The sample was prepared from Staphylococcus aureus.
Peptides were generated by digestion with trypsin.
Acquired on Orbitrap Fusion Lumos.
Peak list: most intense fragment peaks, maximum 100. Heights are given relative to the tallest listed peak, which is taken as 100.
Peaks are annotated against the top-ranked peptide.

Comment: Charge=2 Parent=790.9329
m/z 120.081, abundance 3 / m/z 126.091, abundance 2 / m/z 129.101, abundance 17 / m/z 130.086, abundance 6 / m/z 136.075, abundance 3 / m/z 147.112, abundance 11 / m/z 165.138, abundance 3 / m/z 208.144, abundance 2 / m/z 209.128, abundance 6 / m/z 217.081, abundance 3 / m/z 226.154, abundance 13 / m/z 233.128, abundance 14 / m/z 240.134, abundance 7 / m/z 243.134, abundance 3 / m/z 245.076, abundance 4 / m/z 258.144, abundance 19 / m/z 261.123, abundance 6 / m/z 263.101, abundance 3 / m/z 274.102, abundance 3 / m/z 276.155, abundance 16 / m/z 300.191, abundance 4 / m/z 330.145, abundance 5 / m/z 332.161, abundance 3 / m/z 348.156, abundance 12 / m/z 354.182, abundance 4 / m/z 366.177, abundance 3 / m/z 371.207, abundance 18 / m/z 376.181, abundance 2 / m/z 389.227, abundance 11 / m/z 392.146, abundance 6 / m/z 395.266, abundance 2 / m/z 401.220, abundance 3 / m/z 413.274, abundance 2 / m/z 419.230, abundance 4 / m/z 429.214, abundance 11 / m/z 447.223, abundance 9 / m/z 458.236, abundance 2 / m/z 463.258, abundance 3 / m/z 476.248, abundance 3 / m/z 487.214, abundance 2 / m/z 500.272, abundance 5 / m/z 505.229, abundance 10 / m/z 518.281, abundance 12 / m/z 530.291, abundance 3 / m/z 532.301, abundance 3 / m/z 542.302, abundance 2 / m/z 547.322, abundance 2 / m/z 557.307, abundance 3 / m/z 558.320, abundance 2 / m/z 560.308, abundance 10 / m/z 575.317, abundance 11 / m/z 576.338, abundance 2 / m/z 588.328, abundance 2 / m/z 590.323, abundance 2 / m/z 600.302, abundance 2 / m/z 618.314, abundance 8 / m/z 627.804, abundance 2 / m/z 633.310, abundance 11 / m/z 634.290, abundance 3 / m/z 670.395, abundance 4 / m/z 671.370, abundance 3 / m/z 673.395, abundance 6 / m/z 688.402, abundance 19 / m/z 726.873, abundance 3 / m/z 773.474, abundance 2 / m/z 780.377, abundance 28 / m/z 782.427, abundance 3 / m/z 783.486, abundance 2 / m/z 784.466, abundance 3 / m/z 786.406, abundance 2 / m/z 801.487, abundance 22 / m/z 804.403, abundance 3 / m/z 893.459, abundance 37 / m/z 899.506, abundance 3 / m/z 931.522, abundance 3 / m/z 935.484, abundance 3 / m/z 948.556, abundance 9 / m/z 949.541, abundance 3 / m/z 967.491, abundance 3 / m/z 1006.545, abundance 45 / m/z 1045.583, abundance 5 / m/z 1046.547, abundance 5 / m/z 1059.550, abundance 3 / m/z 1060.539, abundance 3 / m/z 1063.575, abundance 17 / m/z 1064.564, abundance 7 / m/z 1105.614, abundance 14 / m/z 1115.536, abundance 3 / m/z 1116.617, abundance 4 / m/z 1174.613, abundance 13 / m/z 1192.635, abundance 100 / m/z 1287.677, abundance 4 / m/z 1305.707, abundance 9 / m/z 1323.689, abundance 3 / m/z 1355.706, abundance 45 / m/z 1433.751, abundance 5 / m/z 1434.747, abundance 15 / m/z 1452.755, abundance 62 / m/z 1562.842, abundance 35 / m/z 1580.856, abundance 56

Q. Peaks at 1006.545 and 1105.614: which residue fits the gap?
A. The step is 99.069; valine (V) has residue mass 99.068 and matches it.

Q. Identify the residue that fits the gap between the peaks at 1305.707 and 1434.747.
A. The gap is 129.040, which matches glutamate (E), residue mass 129.043.

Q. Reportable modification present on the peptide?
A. No, there is none to report.

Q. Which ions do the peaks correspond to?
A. y1 +K = 147.112 | y2 +E = 276.155 | y4 +EI = 518.281 | y5 +D = 633.310 | y6 +F = 780.377 | y7 +L = 893.459 | y8 +I = 1006.545 | y9 +V = 1105.614 | y11 +YS = 1355.706 | y12 +P = 1452.755 | y12²⁺ = 726.873 | b2 +KP = 226.154 | b4 +YS = 476.248 | b5 +V = 575.317 | b6 +I = 688.402 | b7 +L = 801.487 | b8 +F = 948.556 | b9 +D = 1063.575 | b9²⁺ = 532.301 | b10 +E = 1192.635 | b11 +I = 1305.707 | b12 +E = 1434.747 | y1-H2O = 129.101 | y1-NH3 = 130.086 | y2-H2O = 258.144 | y4-H2O = 500.272 | b2-H2O = 208.144 | b2-NH3 = 209.128 | b3-H2O = 371.207 | b4-H2O = 458.236 | b5-H2O = 557.307 | b6-H2O = 670.395 | b6-NH3 = 671.370 | b7-H2O = 783.486 | b7-NH3 = 784.466 | b8-NH3 = 931.522 | b9-H2O = 1045.583 | b9-NH3 = 1046.547 | b10-H2O = 1174.613 | b11-H2O = 1287.677 | a5 = 547.322 | parent-NH3²⁺ = 782.427 | parent = 1580.856 | DE-CO internal = 217.081 | PY-CO internal = 233.128 | EI internal = 243.134 | DE internal = 245.076 | PY internal = 261.123 | FD internal = 263.101 | SVI internal = 300.191 | PYS-H2O internal = 330.145 | PYS internal = 348.156 | FDE internal = 392.146 | SVIL internal = 413.274 | PYSV internal = 447.223 | LFDE internal = 505.229 | PYSVI internal = 560.308 | PYSVIL internal = 673.395 | imm F = 120.081 | imm Y = 136.075

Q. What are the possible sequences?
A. KPYSVILFDEIEK - high

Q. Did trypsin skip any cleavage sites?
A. Missed cleavages: none.